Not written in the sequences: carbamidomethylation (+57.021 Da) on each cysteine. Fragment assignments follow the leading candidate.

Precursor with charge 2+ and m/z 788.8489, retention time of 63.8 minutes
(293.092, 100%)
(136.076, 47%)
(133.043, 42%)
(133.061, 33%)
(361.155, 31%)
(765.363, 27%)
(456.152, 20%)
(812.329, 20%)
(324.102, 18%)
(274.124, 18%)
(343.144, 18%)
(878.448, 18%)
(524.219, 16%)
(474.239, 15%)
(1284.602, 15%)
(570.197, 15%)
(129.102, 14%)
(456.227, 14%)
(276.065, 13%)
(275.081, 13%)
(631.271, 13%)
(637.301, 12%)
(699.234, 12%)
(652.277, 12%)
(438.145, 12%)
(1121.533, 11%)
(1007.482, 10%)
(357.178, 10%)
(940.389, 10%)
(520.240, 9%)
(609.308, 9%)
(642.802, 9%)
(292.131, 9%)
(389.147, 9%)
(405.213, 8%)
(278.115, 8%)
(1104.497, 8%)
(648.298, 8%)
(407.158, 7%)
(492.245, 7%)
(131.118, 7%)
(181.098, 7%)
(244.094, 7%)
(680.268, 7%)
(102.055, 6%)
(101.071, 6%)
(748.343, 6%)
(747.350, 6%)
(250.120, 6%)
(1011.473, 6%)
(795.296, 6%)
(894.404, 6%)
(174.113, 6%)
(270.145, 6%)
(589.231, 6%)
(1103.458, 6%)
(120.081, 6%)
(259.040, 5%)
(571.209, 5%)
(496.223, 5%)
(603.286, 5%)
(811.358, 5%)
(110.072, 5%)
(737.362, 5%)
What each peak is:
133.061: y1
293.092: y2
456.152: y3
570.197: y4
699.234: y5
812.329: y6
940.389: y7
1103.458: y8
274.124: b2
361.155: b3
474.239: b4
637.301: b5
765.363: b6
878.448: b7
1007.482: b8
1121.533: b9
1284.602: b10
275.081: y2-H2O
276.065: y2-NH3
438.145: y3-H2O
795.296: y6-NH3
343.144: b3-H2O
456.227: b4-H2O
747.350: b6-H2O
748.343: b6-NH3
1104.497: b9-NH3
609.308: a5
737.362: a6
244.094: internal-EN
250.120: internal-NY-CO
278.115: internal-NY
292.131: internal-YQ
324.102: internal-YC
357.178: internal-LEN
389.147: internal-ENY-H2O
405.213: internal-LYQ
407.158: internal-ENY
492.245: internal-SLYQ
520.240: internal-LENY
524.219: internal-CSLY
101.071: imm(Q)
102.055: imm(E)
133.043: imm(C(cam))
136.076: imm(Y)
Match: ICSLYQLENYCN
Match probability: 0.99
Also possible: none close
PTMs: only the fixed ones
Formula: C67H101N17O23S2
Theoretical neutral mass: 1575.6698 Da
Error: +8.5 ppm
Matched intensity: 83%
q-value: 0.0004
Protein match: Insulin (INS, P01308)
Protein's organism: Homo sapiens
Order taken from the database: I1-C2

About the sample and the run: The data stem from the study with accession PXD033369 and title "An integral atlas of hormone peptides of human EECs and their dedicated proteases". Taxonomy: Homo sapiens. Recorded for this sample: genotype: wild type. Protease treatment was omitted before the peptides were measured. The measurements were made on Orbitrap Exploris 480.